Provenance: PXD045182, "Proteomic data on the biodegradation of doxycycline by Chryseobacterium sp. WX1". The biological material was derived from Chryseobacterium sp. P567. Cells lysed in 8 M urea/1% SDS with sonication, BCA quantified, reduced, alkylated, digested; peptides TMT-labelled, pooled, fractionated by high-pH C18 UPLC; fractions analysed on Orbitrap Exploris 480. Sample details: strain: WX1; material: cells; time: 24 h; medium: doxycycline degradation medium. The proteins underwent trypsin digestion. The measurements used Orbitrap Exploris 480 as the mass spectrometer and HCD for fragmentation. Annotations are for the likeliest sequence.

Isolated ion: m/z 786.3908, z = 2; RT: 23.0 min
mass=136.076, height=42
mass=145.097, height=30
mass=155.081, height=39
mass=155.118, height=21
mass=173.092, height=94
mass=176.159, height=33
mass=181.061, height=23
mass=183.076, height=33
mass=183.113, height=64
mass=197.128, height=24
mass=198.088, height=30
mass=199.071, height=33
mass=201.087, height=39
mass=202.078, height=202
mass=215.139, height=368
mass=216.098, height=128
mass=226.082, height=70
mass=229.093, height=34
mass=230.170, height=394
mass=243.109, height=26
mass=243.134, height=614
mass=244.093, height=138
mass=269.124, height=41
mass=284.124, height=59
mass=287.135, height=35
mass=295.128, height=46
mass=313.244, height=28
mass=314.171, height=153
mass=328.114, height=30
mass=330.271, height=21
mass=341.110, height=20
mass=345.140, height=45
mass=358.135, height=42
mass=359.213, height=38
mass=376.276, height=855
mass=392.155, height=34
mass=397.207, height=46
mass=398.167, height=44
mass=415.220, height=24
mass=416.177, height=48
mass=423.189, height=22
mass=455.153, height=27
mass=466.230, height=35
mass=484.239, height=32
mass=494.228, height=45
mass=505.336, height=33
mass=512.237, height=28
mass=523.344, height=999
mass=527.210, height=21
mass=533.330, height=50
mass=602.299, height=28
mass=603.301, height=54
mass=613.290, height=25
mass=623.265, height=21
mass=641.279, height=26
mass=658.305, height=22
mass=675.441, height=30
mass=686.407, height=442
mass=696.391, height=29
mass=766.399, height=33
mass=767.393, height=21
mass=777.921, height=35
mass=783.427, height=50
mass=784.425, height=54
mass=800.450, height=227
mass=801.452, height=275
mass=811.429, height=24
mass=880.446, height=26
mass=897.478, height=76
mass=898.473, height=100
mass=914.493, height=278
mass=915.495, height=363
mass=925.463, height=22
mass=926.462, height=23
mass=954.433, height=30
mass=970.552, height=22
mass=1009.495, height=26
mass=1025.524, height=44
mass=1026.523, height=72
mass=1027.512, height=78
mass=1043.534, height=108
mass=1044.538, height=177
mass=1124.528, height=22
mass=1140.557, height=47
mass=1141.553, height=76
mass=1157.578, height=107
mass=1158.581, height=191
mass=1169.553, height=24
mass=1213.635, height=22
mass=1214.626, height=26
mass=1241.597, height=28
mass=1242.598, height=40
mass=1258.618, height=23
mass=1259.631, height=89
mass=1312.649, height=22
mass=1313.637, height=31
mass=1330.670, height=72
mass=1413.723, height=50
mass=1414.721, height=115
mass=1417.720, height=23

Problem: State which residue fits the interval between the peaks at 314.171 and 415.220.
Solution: Peak-to-peak difference 101.049; matches threonine (T), residue mass 101.048.

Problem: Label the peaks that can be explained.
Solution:
376.276,y1
523.344,y2
686.407,y3
800.450,y4
914.493,y5
1043.534,y6
1157.578,y7
1258.618,y8
243.134,b2
314.171,b3
415.220,b4
658.305,b6
505.336,y2-18
783.427,y4-17
1025.524,y6-18
1140.557,y7-17
1241.597,y8-17
397.207,b4-18
512.237,b5-17
641.279,b6-17
215.139,a2
145.097,int AT-28
155.081,int AT-18
173.092,int AT
183.076,int EA-18
198.088,int TN-18
201.087,int EA
216.098,int TN
226.082,int NE-18
229.093,int NN
244.093,int NE
269.124,int ATN-18
287.135,int ATN
345.140,int TNE
358.135,int NEN
392.155,int NNY
416.177,int EATN
136.076,imm. Y
230.170,tag ion
1242.598,y8-17 M+1

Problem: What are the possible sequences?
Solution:
1. LEATNENNYFK[+229.1629] [fairly high]

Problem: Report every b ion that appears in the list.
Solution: b2, b3, b4 and b6.

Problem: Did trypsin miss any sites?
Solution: No site was missed.